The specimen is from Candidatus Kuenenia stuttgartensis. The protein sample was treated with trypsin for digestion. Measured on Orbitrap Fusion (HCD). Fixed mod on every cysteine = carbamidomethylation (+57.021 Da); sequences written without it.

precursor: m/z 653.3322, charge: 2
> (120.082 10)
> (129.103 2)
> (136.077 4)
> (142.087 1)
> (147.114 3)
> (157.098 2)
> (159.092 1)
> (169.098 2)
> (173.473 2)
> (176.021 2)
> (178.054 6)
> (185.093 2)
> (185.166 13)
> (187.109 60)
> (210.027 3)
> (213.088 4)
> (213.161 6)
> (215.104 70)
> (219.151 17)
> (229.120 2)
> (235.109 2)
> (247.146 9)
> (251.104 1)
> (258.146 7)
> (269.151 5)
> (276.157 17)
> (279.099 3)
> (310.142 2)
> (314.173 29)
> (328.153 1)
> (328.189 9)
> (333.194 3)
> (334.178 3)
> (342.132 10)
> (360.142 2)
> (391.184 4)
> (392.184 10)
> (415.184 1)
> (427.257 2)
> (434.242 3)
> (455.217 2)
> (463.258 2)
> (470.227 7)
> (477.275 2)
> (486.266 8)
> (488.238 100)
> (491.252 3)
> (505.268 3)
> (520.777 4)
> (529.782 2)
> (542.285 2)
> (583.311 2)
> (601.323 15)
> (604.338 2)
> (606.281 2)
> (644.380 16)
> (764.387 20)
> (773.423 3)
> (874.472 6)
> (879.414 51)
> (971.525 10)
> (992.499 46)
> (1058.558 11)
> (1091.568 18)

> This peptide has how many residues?
Number of residues: 11.

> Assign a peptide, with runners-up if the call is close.
DVVLDYLPDEK
Estimated confidence: secure, 99%

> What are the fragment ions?
| m/z | ion |
|---|---|
| 147.114 | y1 |
| 276.157 | y2 |
| 391.184 | y3 |
| 488.238 | y4 |
| 601.323 | y5 |
| 764.387 | y6 |
| 879.414 | y7 |
| 992.499 | y8 |
| 1091.568 | y9 |
| 215.104 | b2 |
| 314.173 | b3 |
| 427.257 | b4 |
| 542.285 | b5 |
| 129.103 | y1-18 |
| 258.146 | y2-18 |
| 470.227 | y4-18 |
| 583.311 | y5-18 |
| 187.109 | a2 |
| 185.093 | int PD-28 |
| 185.166 | int VL-28 |
| 213.088 | int PD |
| 213.161 | int VL |
| 229.120 | int LD |
| 251.104 | int DY-28 |
| 279.099 | int DY |
| 328.189 | int VLD |
| 342.132 | int PDE |
| 392.184 | int LDY |
| 455.217 | int LPDE |
| 491.252 | int VLDY |
| 505.268 | int LDYL |
| 136.077 | immonium Y |

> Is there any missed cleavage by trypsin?
Missed cleavages: none.

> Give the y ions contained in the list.
y1, y2, y3, y4, y5, y6, y7, y8 and y9.

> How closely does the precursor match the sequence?
Calc. m/z 653.3323, error -0.1 ppm.